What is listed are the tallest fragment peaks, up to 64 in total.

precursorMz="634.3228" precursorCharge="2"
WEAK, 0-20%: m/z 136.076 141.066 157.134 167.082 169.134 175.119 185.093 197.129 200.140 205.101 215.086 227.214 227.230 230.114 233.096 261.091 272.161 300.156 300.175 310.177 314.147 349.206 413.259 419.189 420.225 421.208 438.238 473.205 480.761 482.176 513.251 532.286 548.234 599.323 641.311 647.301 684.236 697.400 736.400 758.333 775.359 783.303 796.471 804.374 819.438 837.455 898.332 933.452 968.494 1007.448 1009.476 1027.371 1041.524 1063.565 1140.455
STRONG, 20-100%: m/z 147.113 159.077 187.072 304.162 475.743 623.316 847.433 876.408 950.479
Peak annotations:
136.08 imm(Y)
147.11 y(1)
159.08 a(2)
187.07 b(2)
205.10 internal MT-CO
215.09 internal MT-H2O
233.10 internal MT
272.16 a(3)
300.16 b(3)
310.18 y(2)
314.15 internal GQQ
420.23 y(3)-H2O
421.21 y(3)-NH3
438.24 y(3)
475.74 y(8)-H2O++
532.29 y(9)-H2O++
623.32 y(5)
736.40 y(6)
819.44 y(7)-H2O
837.46 y(7)
950.48 y(8)-H2O
968.49 y(8)
1063.57 y(9)-H2O
Proposed sequence: DAIMTIGQQYK
Match confidence: very strong
Modified residues: none
Formula: C55H90N14O18S
Monoisotopic mass: 1266.6278 Da
Mass error: +2.5 ppm
Backbone bonds with an ion: 8 of 10
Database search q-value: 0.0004
Organism: Danio rerio
Observed mass: 1266.631 Da
Likely also present: EMMTQVEDER (2+), giving y(1) 175.12, b(2) 261.09, y(2) 304.16, y(3) 419.19, y(4) 548.23, y(5) 647.30, y(6) 775.36, y(7) 876.41, y(8) 1007.45

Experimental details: Material from Danio rerio was analysed. Anti-GFP agarose immunoprecipitation from oocyte or embryo lysates, on-bead tryptic digestion; nanoLC (PepMap C18, 120 min gradient) on Orbitrap Exploris 480 or Orbitrap Eclipse with FAIMS, data-dependent acquisition. The proteins underwent trypsin digestion. Fragmentation was carried out by HCD.